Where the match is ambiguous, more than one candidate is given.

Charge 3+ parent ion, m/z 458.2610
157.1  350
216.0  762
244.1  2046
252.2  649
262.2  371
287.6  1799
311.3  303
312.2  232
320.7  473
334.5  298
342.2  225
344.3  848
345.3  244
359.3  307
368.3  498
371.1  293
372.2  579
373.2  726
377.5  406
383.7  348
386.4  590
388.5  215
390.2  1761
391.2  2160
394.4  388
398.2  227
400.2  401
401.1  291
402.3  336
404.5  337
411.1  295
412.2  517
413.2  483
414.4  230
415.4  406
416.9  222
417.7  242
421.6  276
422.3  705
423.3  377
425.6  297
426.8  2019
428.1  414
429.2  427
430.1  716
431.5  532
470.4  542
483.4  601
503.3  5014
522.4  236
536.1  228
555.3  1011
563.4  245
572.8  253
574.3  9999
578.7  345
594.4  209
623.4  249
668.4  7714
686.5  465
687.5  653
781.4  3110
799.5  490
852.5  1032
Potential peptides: {"ESLKDLLALQDK": "confident"}
Mods: none
Calculated mass: 1371.7609 Da
Precursor error: +0.2 ppm
Intensity explained: 67%
Cleavages seen: 5 of 11
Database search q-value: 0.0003
Order not fixed by the main ion series: E1-L6, D11-K12
Ion assignments: 574.3 is y5+, 668.4 is b6-H2O+, 503.3 is y4+, 781.4 is b7-H2O+, 391.2 is b7-H2O++, 244.1 is y2-H2O+, 426.8 is b8-H2O++, 287.6 is y5++ or b5++, 390.2 is y3+, 852.5 is b8-H2O+, 555.3 is b5-H2O+, 687.5 is y6+, 799.5 is b7+, 686.5 is b6+, 262.2 is y2+

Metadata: Proteins were subjected to digestion with trypsin. Expect fragment mass errors of up to 0.5 m/z.